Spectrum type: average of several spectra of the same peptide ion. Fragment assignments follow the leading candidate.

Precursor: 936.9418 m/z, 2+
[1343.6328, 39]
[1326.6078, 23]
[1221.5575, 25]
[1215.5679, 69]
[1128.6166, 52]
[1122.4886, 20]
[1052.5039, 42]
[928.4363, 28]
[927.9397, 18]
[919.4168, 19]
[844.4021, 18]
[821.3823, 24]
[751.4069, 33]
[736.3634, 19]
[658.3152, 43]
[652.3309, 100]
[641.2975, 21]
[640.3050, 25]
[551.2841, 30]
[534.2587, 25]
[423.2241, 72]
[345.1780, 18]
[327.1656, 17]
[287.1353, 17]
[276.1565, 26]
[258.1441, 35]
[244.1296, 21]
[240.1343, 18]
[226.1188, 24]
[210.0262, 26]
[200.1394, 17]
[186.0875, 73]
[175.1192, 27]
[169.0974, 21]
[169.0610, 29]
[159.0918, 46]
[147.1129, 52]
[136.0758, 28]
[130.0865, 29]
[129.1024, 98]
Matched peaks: 147.1129 [y1], 276.1565 [y2], 423.2241 [y3], 551.2841 [y4], 652.3309 [y5], 751.4069 [y6], 1052.5039 [y8], 1215.5679 [y9], 1343.6328 [y10], 736.3634 [y11++], 844.4021 [y13++], 186.0875 [b2], 287.1353 [b3], 658.3152 [b6], 821.3823 [b7], 1122.4886 [b9], 1221.5575 [b10], 129.1024 [y1-H2O], 130.0865 [y1-NH3], 258.1441 [y2-H2O], 534.2587 [y4-NH3], 1326.6078 [y10-NH3], 169.0610 [b2-NH3], 640.3050 [b6-H2O], 641.2975 [b6-NH3], 927.9397 [parent-H2O++], 928.4363 [parent-NH3++], 244.1296 [int. DK], 327.1656 [int. TDK-H2O], 345.1780 [int. TDK], 136.0758 [imm(Y)], 159.0918 [imm(W)]
Peptide: GQTDKQYDWVTQFEK
ID confidence: confident, 99%
Intensity explained: 85%
Cleavages seen: 12 of 14
From protein: Bifunctional polyhydroxybutyrate synthase / ABC transporter periplasmic binding protein (ydcS, P76108)
Taxon: Escherichia coli
Residues whose order the peaks leave open: G1-Q2, D8-W9

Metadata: The sample was obtained from Escherichia coli. Peptides were fragmented with HCD.